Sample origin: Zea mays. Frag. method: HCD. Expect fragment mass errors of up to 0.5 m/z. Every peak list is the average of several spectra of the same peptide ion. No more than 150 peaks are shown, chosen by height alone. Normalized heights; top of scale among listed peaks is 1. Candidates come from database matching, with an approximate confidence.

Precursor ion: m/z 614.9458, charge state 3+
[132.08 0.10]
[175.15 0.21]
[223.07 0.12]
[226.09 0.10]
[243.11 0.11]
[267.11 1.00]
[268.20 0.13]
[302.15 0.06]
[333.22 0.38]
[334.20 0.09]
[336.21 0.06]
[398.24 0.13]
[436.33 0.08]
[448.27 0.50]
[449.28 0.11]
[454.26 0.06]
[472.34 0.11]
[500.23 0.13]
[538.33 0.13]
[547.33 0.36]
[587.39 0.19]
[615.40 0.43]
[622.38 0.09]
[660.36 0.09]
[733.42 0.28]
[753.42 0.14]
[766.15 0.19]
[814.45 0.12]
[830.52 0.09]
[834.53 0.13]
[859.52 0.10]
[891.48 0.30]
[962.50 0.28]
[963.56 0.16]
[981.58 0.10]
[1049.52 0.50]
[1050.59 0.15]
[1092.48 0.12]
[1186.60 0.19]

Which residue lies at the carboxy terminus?
Arginine, symbol R.

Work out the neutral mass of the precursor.
M = (m/z − 1.00728) × 3 = 1841.816 Da.

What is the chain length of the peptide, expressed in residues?
16 residues in total.

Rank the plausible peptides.
MYFSQHSAGTWVDASR
Chance of being right: 99%
Runners-up: none

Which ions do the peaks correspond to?
* 175.15 = y1
* 267.11 = a2
* 333.22 = y3
* 448.27 = y4
* 449.28 = y4 isotope
* 547.33 = y5
* 733.42 = y6
* 834.53 = y7
* 891.48 = y8
* 962.50 = y9
* 963.56 = y9 isotope
* 1049.52 = y10
* 1050.59 = y10 isotope
* 1092.48 = b10-H2O
* 1186.60 = y11

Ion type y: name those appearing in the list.
y1, y3, y4, y5, y6, y7, y8, y9, y10 and y11.

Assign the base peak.
m/z 267.11: a2, the first 2 residues (MY), charge 1+, minus CO.